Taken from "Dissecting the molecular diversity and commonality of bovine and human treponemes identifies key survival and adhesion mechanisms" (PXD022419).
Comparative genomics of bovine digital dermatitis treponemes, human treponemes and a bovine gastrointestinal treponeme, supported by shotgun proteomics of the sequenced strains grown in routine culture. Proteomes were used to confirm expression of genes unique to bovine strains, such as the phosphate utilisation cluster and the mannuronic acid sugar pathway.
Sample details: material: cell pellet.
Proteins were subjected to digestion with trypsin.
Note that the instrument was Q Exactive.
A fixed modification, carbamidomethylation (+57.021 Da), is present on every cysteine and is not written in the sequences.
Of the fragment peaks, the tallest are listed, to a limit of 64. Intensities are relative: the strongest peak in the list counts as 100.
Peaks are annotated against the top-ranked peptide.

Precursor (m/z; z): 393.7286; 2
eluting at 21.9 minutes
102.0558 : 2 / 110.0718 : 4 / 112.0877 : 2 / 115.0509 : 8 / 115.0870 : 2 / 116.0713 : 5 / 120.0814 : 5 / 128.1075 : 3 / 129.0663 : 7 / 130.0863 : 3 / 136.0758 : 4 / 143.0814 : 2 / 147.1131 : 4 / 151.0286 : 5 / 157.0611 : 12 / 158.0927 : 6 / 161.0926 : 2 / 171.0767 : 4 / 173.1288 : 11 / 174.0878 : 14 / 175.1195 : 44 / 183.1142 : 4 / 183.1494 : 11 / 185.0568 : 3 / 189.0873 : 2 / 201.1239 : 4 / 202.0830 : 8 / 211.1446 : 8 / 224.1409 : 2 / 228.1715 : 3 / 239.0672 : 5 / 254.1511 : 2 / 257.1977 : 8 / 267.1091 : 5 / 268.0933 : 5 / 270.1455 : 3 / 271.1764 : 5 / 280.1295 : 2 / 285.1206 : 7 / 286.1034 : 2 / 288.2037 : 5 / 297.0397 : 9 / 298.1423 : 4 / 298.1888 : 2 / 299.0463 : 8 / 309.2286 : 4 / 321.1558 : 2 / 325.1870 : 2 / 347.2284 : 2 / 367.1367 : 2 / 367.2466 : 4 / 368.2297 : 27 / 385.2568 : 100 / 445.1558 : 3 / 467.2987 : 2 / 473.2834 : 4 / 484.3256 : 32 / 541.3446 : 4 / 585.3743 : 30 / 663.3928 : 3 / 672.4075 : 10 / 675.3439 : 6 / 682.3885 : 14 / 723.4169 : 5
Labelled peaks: imm R-NH3 = 112.0877, y1-NH3 = 158.0927, internal ST-CO = 161.0926, internal ST-H2O = 171.0767, internal TV-CO = 173.1288, a2 = 174.0878, y1 = 175.1195, internal TV-H2O = 183.1142, internal PL-CO = 183.1494, b2-NH3 = 185.0568, internal ST = 189.0873, internal TV = 201.1239, b2 = 202.0830, internal PL = 211.1446, y2-NH3 = 271.1764, b3-H2O = 285.1206, b3-NH3 = 286.1034, y2 = 288.2037, y3-H2O = 367.2466, y3-NH3 = 368.2297, y3 = 385.2568, y4-NH3 = 467.2987, y4 = 484.3256, y5 = 585.3743, y6 = 672.4075
Top candidate: NSTVPLR
P(correct): 0.99
PTMs: none; Theoretical neutral mass: 785.4396 Da; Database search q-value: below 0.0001; Neutral mass: 785.443 Da